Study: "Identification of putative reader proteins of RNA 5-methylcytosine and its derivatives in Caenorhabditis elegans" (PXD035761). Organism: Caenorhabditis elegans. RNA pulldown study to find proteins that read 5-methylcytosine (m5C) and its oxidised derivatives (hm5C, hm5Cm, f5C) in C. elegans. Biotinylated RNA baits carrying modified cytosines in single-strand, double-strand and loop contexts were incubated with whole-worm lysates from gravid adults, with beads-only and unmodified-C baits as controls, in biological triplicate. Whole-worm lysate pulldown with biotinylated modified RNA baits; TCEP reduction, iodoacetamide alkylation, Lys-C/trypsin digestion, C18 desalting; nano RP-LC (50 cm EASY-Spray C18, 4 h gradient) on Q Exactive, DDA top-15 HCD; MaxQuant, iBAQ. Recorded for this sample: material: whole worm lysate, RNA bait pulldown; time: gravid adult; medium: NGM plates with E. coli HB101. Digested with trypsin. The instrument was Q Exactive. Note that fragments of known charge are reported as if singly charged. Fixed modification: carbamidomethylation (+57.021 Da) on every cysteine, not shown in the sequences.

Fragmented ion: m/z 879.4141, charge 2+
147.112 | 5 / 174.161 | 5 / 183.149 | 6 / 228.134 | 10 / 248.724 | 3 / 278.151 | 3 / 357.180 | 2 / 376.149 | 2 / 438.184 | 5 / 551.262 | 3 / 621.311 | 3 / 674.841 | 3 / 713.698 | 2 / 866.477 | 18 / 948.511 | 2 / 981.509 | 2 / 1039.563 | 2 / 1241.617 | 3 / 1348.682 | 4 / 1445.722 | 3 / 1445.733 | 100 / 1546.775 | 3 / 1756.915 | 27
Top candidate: VQECPYDPGGYFVVK
Probability correct: 0.90
Mods: only the fixed ones; Chemical formula: C81H116N18O24S; Monoisotopic mass: 1756.8131 Da; Mass error: +0.3 ppm; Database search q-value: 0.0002; Protein: DNA-directed RNA polymerase subunit beta (rpc-2, Q27492); Protein positions: 161-175; Neutral mass: 1756.814 Da; Order taken from the database: V1-Q2, P5-Y6, P8-V14
Peak identities:
147.112 | 5 [y1] / 174.161 | 5 [n/a] / 183.149 | 6 [n/a] / 228.134 | 10 [b2] / 248.724 | 3 [n/a] / 278.151 | 3 [n/a] / 357.180 | 2 [b3] / 376.149 | 2 [internal PYD] / 438.184 | 5 [n/a] / 551.262 | 3 [n/a] / 621.311 | 3 [y11 2+] / 674.841 | 3 [n/a] / 713.698 | 2 [n/a] / 866.477 | 18 [y8] / 948.511 | 2 [n/a] / 981.509 | 2 [y9] / 1039.563 | 2 [n/a] / 1241.617 | 3 [y11] / 1348.682 | 4 [n/a] / 1445.722 | 3 [n/a] / 1445.733 | 100 [n/a] / 1546.775 | 3 [n/a] / 1756.915 | 27 [n/a]